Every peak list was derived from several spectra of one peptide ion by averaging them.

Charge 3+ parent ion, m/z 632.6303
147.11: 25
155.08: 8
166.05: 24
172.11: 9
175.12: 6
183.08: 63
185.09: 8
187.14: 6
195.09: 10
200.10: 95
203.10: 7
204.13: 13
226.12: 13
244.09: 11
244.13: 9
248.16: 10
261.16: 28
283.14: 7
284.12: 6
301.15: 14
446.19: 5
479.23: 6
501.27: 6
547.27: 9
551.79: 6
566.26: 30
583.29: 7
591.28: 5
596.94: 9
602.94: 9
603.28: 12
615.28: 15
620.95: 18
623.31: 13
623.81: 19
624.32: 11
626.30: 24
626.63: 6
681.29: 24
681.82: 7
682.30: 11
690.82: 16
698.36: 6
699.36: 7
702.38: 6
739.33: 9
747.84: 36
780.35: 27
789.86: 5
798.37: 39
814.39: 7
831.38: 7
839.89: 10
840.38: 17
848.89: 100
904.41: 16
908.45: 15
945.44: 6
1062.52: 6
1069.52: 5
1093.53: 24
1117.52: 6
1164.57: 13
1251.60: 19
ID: AQTTNESAGQKVDSSMNK - 99%
Modified residues: none
Formula: C74H126N24O32S
Intensity explained: 73%
Cleavages seen: 14 of 17
From protein: Osmotically-inducible protein Y (osmY, P0AFH8)
Location: 32-49
Species: Escherichia coli
Residues whose order the peaks leave open: A1-Q2, G9-Q10, S15-M16
Marked peaks: {"y1": 147.11, "a2": 172.11, "b2-NH3": 183.08, "internal-TT-H2O": 185.09, "b2": 200.10, "internal-TT": 203.10, "internal-NE": 244.09, "y2-NH3": 244.13, "y2": 261.16, "b3-H2O": 283.14, "b3-NH3": 284.12, "b3": 301.15, "internal-TTNE": 446.19, "y4": 479.23, "y10++": 547.27, "y5": 566.26, "y12++": 626.30, "precursor-H2O+++": 626.63, "y6": 681.29, "y13-H2O++": 681.82, "y6 M+1": 682.30, "y13++": 690.82, "y14-NH3++": 739.33, "y14++": 747.84, "y7": 780.35, "y15-NH3++": 789.86, "y15++": 798.37, "y16-H2O++": 839.89, "y16-NH3++": 840.38, "y16++": 848.89, "y17-NH3++": 904.41, "y8": 908.45, "y10": 1093.53, "y11": 1164.57, "y12": 1251.60}

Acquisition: Source organism: Escherichia coli. Fragmentation was done with HCD.